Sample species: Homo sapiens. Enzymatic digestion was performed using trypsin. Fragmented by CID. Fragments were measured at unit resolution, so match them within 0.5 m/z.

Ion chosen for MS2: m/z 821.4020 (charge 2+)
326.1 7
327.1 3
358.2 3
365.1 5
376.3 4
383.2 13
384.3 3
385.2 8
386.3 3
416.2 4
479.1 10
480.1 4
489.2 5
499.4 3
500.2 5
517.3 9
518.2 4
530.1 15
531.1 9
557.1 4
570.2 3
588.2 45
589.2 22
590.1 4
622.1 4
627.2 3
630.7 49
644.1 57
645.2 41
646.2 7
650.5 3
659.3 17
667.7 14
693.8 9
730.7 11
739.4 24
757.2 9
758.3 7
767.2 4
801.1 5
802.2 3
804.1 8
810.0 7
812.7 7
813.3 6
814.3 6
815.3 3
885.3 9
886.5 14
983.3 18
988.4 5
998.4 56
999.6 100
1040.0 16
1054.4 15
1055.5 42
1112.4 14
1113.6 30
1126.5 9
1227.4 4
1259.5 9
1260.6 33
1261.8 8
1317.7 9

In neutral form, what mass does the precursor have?
Neutral mass = 2 × (m/z − 1.00728) = 1640.789 Da.

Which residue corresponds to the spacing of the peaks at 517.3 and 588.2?
The gap comes to 70.9. The residue that fits is alanine (A), residue mass 71.0.

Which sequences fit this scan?
[TMT6plex]-WTAPEAINFGC[Carbamidomethyl]F
P(correct): 0.99
Alternatives: none

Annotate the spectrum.
326.1  y2
365.1  y3-H2O
383.2  y3
384.3  y3 13C
416.2  b1
489.2  a2
500.2  b2-NH3
517.3  b2
518.2  b2 13C
530.1  y4
570.2  b3-H2O
588.2  b3
589.2  b3 13C
627.2  y5-NH3
644.1  y5
757.2  y6
814.3  b5
815.3  b5 13C
885.3  b6
998.4  b7
1054.4  y9
1112.4  b8
1259.5  b9